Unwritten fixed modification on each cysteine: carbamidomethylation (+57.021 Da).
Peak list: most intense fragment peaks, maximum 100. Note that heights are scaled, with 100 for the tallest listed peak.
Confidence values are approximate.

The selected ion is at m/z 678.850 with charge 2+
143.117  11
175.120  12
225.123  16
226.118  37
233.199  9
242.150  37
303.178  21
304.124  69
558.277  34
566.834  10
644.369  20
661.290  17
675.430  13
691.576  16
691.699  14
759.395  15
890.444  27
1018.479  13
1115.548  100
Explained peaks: 175.12 [y1 +R]; 303.18 [y2 +Q]; 644.37 [y5 +LVE]; 759.40 [y6 +D]; 890.44 [y7 +M]; 1018.48 [y8 +Q]; 1115.55 [y9 +P]; 558.28 [y9^2]; 242.15 [b2 +IQ]; 225.12 [b2-NH3]; 226.12 [int QP]
Ranking: {"IQPQMDLVEQR": "99%"}
Mods: none; Intensity explained: 68%; Protein match: protein-ribulosamine 3-kinase (FN3KRP, Q0P592); Residues: 173-183; Species: Bos taurus; Order taken from the database: I1-Q2, L7-E9

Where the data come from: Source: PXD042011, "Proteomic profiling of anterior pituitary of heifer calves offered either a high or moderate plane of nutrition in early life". This one is from Bos taurus. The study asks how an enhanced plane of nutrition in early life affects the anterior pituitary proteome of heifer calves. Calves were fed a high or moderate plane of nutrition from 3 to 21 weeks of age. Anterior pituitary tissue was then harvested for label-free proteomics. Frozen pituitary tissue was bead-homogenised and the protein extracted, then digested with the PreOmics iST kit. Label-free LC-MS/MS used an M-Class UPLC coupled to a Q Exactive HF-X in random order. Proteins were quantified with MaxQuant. Cleaved with trypsin. Fragmentation was carried out by HCD.